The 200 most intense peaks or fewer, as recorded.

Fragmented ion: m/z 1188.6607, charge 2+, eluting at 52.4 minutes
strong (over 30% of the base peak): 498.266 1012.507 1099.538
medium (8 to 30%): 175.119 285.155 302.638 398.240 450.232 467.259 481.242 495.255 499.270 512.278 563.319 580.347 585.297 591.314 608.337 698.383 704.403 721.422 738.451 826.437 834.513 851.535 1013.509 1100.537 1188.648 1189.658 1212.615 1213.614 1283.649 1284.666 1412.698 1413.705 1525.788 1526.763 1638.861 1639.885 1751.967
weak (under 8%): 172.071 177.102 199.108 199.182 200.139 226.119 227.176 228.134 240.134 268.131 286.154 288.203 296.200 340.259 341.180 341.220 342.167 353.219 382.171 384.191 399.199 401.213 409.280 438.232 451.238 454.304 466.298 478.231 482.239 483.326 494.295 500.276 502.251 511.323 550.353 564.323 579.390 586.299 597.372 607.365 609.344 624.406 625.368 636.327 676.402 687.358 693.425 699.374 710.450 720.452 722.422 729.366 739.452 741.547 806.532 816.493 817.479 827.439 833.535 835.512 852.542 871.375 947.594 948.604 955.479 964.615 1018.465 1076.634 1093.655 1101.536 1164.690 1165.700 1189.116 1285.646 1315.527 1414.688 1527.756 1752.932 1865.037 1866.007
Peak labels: 172.071 b2, 175.119 y1, 199.182 int LL-CO, 200.139 int LN-CO, 227.176 int LL, 228.134 int LN, 268.131 b3-NH3, 285.155 b3, 286.154 y2-H2O, 340.259 int LLL, 341.220 int LNL, 382.171 b4-NH3, 384.191 y3-NH3, 398.240 int GLNL, 399.199 b4, 401.213 y3, 454.304 int LNLL, 481.242 y4-NH3, 495.255 b5-NH3, 498.266 y4, 499.270 y4 M+1, 500.276 y4 M+2, 512.278 b5, 585.297 y5, 586.299 y5 M+1, 597.372 a6, 607.365 b6-H2O, 608.337 b6-NH3, 609.344 b6-NH3 M+1, 625.368 b6, 698.383 y6, 710.450 a7, 721.422 b7-NH3, 722.422 b7-NH3 M+1, 738.451 b7, 739.452 b7 M+1, 826.437 y7, 827.439 y7 M+1, 833.535 b8-H2O, 834.513 b8-NH3, 835.512 b8-NH3 M+1, 851.535 b8, 852.542 b8 M+1, 947.594 b9-NH3, 948.604 b9-NH3 M+1, 955.479 y8, 964.615 b9, 1012.507 y9, 1013.509 y9 M+1, 1076.634 b10-NH3, 1093.655 b10, 1099.538 y10, 1100.537 y10 M+1, 1101.536 y10 M+2, 1164.690 b11, 1165.700 b11 M+1, 1212.615 y11, 1213.614 y11 M+1, 1283.649 y12, 1412.698 y13, 1413.705 y13 M+1, 1525.788 y14, 1638.861 y15, 1751.967 y16, 1865.037 y17
Proposed sequence: NGLNLLLLLEAISGEQLSPPER (high, 99%)
Formula: C105H178N28O34
Precursor error: +0.3 ppm
Bond coverage: 19 of 21
Protein match: Alpha actinin sarcomeric (EmuJ_000856100, A0A068Y8Y2)
Protein's organism: Echinococcus multilocularis
Residues whose order the peaks leave open: N1-G2, P20-E21

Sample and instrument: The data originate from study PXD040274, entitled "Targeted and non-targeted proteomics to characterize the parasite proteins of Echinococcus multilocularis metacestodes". Organism(s): Echinococcus multilocularis. Sample conditions: material: metacestode vesicle tissue; method: nanoLC C18, Q Exactive, data-dependent label-free. The digestion used trypsin. How were the ions fragmented? By HCD.